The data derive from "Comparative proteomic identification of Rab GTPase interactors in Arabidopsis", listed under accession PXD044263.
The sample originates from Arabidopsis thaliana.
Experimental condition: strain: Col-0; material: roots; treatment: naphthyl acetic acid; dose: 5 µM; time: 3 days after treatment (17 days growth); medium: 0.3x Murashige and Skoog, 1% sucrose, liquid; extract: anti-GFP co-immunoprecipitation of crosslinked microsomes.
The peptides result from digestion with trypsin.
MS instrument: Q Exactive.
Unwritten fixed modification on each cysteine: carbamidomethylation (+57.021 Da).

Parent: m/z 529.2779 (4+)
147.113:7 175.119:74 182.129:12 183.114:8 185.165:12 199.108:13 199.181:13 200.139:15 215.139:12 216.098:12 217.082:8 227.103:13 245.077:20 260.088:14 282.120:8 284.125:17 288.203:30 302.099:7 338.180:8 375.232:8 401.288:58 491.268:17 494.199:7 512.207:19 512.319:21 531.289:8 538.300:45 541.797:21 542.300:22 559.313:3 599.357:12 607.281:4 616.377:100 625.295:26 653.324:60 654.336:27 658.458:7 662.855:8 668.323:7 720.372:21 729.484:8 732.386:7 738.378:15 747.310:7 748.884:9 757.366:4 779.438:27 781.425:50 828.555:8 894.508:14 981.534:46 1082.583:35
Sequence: GSHTELLKDPEGAYSQLIR
P(correct): 99%
Formula: C92H148N26O31
Mass error: +1.0 ppm
Backbone bonds with an ion: 9 of 18
Observed mass: 2113.082 Da
Peak annotations: 616.377 = y(5)+; 175.119 = y(1)+; 401.288 = y(3)+; 288.203 = y(2)+; 779.438 = y(6)+; 625.295 = b(6)+; 720.372 = b(7)-H2O+; 512.319 = y(4)-NH3+; 512.207 = b(5)+; 284.125 = internal PEG; 738.378 = b(7)+; 227.103 = internal PE; 199.108 = internal PE-CO; 216.098 = internal SQ; 599.357 = y(5)-NH3+; 282.120 = b(3)+; 494.199 = b(5)-H2O+; 668.323 = b(13)++; 607.281 = b(6)-H2O+
Probably mixed in: SGDELTSLKDYVTR (3+, m/z 528.60): 260.088 = b(3)+; 375.232 = y(3)+; 538.300 = y(4)+; 653.324 = y(5)+; 781.425 = y(6)+; 894.508 = y(7)+; 981.534 = y(8)+; 1082.583 = y(9)+